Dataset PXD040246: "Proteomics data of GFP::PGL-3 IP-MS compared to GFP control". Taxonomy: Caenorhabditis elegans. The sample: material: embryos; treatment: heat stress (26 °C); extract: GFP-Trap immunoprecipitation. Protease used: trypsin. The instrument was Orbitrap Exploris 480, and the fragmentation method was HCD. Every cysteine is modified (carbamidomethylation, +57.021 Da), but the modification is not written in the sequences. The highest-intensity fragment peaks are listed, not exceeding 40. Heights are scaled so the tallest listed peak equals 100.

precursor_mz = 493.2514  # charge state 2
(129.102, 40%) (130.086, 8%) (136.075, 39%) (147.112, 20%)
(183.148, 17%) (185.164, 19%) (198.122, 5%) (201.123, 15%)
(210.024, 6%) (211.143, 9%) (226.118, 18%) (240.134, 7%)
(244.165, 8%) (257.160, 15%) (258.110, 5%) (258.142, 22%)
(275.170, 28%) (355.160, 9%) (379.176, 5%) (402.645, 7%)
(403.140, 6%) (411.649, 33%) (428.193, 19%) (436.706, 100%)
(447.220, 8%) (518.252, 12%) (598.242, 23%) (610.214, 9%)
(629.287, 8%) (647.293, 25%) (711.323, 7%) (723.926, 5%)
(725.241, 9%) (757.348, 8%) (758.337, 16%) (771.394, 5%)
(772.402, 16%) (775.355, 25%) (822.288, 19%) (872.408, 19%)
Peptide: LPQEAGDQK
Reliability: 99%
Modified residues: none | Calculated mass: 984.4876 Da | Error: +0.6 ppm | Intensity explained: 67% | Bonds covered: 7 of 8 | From protein: Protein NASP homolog 1 (nasp-1, Q17886) | Residues: 336-344 | Taxon: Caenorhabditis elegans | Measured neutral mass: 984.488 Da
Labelled peaks: 147.112 -> y1 | 275.170 -> y2 | 447.220 -> y4 | 518.252 -> y5 | 647.293 -> y6 | 775.355 -> y7 | 872.408 -> y8 | 436.706 -> y8^2+ | 211.143 -> b2 | 711.323 -> b7 | 129.102 -> y1-18 | 130.086 -> y1-17 | 257.160 -> y2-18 | 258.142 -> y2-17 | 629.287 -> y6-18 | 757.348 -> y7-18 | 379.176 -> y7-18^2+ | 428.193 -> y8-17^2+ | 183.148 -> a2 | 198.122 -> int(PQ-28) | 226.118 -> int(PQ) | 258.110 -> int(QE) | 355.160 -> int(PQE) | 598.242 -> int(PQEAGD)